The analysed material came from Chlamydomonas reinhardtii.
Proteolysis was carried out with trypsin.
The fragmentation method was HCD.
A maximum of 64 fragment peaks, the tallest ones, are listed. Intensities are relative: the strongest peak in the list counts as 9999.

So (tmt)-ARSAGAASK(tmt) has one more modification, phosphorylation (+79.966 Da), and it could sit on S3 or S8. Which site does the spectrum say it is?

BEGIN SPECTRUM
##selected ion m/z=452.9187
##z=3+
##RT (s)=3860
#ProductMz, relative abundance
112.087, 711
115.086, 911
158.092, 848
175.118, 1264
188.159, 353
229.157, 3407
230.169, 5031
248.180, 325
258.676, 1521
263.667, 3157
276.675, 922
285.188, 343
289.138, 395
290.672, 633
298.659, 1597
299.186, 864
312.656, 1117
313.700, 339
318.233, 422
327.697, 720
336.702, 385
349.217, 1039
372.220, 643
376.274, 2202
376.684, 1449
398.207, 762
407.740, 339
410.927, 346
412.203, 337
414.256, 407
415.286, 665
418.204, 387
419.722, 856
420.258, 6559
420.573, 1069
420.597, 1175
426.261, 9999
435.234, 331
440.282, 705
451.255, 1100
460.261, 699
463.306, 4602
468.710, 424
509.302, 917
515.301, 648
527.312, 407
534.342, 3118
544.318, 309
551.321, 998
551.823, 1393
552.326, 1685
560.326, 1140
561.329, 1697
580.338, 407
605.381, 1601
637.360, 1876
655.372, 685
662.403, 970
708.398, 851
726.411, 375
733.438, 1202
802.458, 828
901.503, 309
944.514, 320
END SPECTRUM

It sits on S3: (tmt)-ARS(ph)AGAASK(tmt). The signal assigned to y2+ at 463.306, y3+ at 534.342 and y4+ at 605.381 is compatible with S3 and not with S8.

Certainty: almost certain
Labelled peaks:
y1+: 376.274
y2+: 463.306
y3+: 534.342
y4+: 605.381
y5+: 662.403
y6+: 733.438
b2++: 229.157
b3++: 312.656
b5++: 376.684
b6++: 412.203
y7-H3PO4+: 802.458
b2-NH3+: 440.282
b3-H3PO4++: 263.667
b4-H3PO4++: 299.186
b5-H3PO4++: 327.697
prec-H3PO4+++: 420.258
immonium R-NH3: 112.087
whole tag: 230.169